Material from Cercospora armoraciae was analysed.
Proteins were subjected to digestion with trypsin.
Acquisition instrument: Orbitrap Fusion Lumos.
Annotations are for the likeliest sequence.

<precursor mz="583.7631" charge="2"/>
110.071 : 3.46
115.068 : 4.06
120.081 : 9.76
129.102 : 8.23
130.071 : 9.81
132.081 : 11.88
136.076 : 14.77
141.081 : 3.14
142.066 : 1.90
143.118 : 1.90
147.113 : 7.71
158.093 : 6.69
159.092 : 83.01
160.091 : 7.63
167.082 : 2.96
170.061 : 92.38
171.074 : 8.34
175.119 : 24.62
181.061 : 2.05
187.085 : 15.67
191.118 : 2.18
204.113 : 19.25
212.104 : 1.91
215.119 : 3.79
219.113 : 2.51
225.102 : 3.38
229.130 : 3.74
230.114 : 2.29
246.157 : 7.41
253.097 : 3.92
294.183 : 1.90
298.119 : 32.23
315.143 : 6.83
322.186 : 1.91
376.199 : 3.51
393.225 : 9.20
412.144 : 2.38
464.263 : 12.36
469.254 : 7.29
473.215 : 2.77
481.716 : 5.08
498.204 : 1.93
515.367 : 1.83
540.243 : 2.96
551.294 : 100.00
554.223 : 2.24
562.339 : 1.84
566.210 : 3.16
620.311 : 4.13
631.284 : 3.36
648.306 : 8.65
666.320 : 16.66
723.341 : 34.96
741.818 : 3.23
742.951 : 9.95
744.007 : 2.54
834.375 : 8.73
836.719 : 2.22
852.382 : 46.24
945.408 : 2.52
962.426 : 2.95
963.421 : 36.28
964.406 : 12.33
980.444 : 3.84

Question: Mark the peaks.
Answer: 175.119 is y1 +R, 246.157 is y2 +A, 393.225 is y3 +F, 464.263 is y4 +A, 551.294 is y5 +S, 666.320 is y6 +N(deam), 723.341 is y7 +G, 852.382 is y8 +E, 980.444 is y9 +Q, 315.143 is b2 +WQ, 158.093 is y1-NH3, 229.130 is y2-NH3, 376.199 is y3-NH3, 648.306 is y6-H2O, 834.375 is y8-H2O, 962.426 is y9-H2O, 963.421 is y9-NH3, 481.716 is y9-H2O++, 298.119 is b2-NH3, 191.118 is int. AF-CO, 219.113 is int. AF, 120.081 is immonium F, 159.092 is immonium W

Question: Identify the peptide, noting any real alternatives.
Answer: WQEGN(deam)SAFAR - secure